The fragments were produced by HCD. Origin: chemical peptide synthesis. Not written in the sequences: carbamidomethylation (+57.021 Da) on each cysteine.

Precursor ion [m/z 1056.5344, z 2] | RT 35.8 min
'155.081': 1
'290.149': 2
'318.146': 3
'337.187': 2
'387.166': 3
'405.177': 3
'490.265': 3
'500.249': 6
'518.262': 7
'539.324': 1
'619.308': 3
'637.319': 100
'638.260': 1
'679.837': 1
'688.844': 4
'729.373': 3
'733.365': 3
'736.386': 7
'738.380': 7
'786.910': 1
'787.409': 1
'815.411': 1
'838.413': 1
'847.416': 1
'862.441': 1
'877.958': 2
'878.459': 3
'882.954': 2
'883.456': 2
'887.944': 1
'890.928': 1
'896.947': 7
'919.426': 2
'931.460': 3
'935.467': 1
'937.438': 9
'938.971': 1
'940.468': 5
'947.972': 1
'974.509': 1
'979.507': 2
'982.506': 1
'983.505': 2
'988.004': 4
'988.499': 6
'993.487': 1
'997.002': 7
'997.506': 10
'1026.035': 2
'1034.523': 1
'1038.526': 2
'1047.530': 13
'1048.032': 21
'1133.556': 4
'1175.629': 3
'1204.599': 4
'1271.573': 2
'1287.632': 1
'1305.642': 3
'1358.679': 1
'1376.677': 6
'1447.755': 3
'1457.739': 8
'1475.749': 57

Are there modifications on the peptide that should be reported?
No modification to report.

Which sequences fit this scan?
#1 ELDQKHGEPVATAVPGYSLT (99%)

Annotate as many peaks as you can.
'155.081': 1 [int(PG)]
'290.149': 2 [unknown]
'318.146': 3 [int(PGY)]
'337.187': 2 [unknown]
'387.166': 3 [unknown]
'405.177': 3 [int(PGYS)]
'490.265': 3 [unknown]
'500.249': 6 [unknown]
'518.262': 7 [int(PGYSL)]
'539.324': 1 [unknown]
'619.308': 3 [y6-18]
'637.319': 100 [y6]
'638.260': 1 [unknown]
'679.837': 1 [b13-18^2+]
'688.844': 4 [b13^2+]
'729.373': 3 [b14-18^2+]
'733.365': 3 [b6-18]
'736.386': 7 [y7]
'738.380': 7 [b14^2+]
'786.910': 1 [b15^2+]
'787.409': 1 [b15^2+ M+1]
'815.411': 1 [b16^2+]
'838.413': 1 [unknown]
'847.416': 1 [unknown]
'862.441': 1 [unknown]
'877.958': 2 [y17^2+]
'878.459': 3 [y17^2+ M+1]
'882.954': 2 [unknown]
'883.456': 2 [unknown]
'887.944': 1 [b17-18^2+]
'890.928': 1 [unknown]
'896.947': 7 [b17^2+]
'919.426': 2 [b8-18]
'931.460': 3 [b18-18^2+]
'935.467': 1 [y18^2+]
'937.438': 9 [b8]
'938.971': 1 [unknown]
'940.468': 5 [b18^2+]
'947.972': 1 [unknown]
'974.509': 1 [unknown]
'979.507': 2 [y10]
'982.506': 1 [unknown]
'983.505': 2 [y19-17^2+]
'988.004': 4 [b19-18^2+]
'988.499': 6 [b19-17^2+]
'993.487': 1 [unknown]
'997.002': 7 [b19^2+]
'997.506': 10 [b19^2+ M+1]
'1026.035': 2 [unknown]
'1034.523': 1 [unknown]
'1038.526': 2 [unknown]
'1047.530': 13 [precursor-18^2+]
'1048.032': 21 [precursor-17^2+]
'1133.556': 4 [b10]
'1175.629': 3 [y12]
'1204.599': 4 [b11]
'1271.573': 2 [unknown]
'1287.632': 1 [b12-18]
'1305.642': 3 [b12]
'1358.679': 1 [b13-18]
'1376.677': 6 [b13]
'1447.755': 3 [a14]
'1457.739': 8 [b14-18]
'1475.749': 57 [b14]

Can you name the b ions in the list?
b8, b10, b11, b12, b13, b14, b15, b16, b17, b18 and b19.

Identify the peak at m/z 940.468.
The peak at m/z 940.468 comes from b18^2+, that is, the first 18 residues (ELDQKHGEPVATAVPGYS), charge 2+.

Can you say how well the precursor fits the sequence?
The theoretical value, m/z 1056.5340, yields a relative error of +0.4 ppm.

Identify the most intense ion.
The peak at m/z 637.319 is y6: the last 6 residues (PGYSLT), charge 1+.